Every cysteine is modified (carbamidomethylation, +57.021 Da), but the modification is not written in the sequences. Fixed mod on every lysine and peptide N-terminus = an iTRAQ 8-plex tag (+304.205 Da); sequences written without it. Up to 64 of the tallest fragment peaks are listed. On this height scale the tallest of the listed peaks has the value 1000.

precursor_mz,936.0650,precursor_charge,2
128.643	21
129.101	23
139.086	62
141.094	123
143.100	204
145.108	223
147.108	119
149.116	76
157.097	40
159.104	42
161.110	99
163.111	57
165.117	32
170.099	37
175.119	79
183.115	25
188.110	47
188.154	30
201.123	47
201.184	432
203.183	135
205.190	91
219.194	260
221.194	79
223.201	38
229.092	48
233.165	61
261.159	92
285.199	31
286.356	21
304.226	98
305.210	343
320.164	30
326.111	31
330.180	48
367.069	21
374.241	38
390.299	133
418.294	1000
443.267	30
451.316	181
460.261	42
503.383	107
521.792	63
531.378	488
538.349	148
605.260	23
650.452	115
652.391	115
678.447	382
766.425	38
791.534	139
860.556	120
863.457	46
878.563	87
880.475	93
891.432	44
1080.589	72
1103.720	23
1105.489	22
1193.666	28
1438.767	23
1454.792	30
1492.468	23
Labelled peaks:
  418.294 b1
  531.378 b2
  678.447 b3
  305.210 tag ion
  451.316 y1
  538.349 y2
  791.534 b4
  390.299 a1
  860.556 b5-18
  652.391 y3
  650.452 a3
  503.383 a2
  880.475 y5
  261.159 int LF
  878.563 b5
  1080.589 y7
  233.165 int LF-28
  229.092 int NN
  201.123 int IS
  863.457 y5-17
  766.425 y4
  374.241 int LFI
  1193.666 y8
Rank 1: ILFISINNNSK
Estimated confidence: 0.99
Mass error: +0.9 ppm; Intensity explained: 57%; Taxon: Phaeodactylum tricornutum

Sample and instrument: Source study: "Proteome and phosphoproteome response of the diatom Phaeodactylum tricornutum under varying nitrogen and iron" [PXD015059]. Sample organism: Phaeodactylum tricornutum. Recorded for this sample: material: cells. Protease for the digest: trypsin. Instrument = LTQ Orbitrap Velos.